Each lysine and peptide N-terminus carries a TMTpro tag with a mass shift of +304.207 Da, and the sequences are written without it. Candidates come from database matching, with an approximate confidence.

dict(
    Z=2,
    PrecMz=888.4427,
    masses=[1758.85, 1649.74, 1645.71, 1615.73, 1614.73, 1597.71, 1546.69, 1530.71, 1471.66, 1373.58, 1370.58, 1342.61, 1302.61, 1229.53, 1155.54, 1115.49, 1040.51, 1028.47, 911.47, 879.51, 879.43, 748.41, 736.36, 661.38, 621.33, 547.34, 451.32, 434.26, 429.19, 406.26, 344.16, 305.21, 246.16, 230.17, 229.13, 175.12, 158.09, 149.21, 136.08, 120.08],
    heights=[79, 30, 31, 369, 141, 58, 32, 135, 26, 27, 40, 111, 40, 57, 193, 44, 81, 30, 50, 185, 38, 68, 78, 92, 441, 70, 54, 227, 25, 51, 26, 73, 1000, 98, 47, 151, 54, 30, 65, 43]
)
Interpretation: ELNSYEDFLDAR
Estimated confidence: 0.99
Formula: C72[13C]7H119N17[15N]2O27; Monoisotopic mass: 1774.8698 Da; Error: +0.6 ppm; Bond coverage: 10 of 11; Source protein: Leucyl-cystinyl aminopeptidase (Lnpep, Q8C129); Location: 504-515; Species: Mus musculus
Peak assignments: y1 = 175.12, y2 = 246.16, y5 = 621.33, y6 = 736.36, y8 = 1028.47, y9 = 1115.49, y10 = 1229.53, y11 = 1342.61, b1 = 434.26, b2 = 547.34, b3 = 661.38, b4 = 748.41, b5 = 911.47, b6 = 1040.51, b7 = 1155.54, b8 = 1302.61, b10 = 1530.71, y1-NH3 = 158.09, y2-NH3 = 229.13, y3-NH3 = 344.16, a1 = 406.26, precursor-H2O 2+ = 879.43, imm. F = 120.08, imm. Y = 136.08, tag ion = 305.21

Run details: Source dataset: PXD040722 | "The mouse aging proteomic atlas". Species sampled: Mus musculus. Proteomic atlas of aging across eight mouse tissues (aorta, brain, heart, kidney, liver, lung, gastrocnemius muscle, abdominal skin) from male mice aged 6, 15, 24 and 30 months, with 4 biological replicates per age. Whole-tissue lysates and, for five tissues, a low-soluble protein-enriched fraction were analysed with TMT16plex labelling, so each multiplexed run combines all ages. Proteins were proteolysed with trypsin. What were the spectra measured on? Orbitrap Fusion Lumos.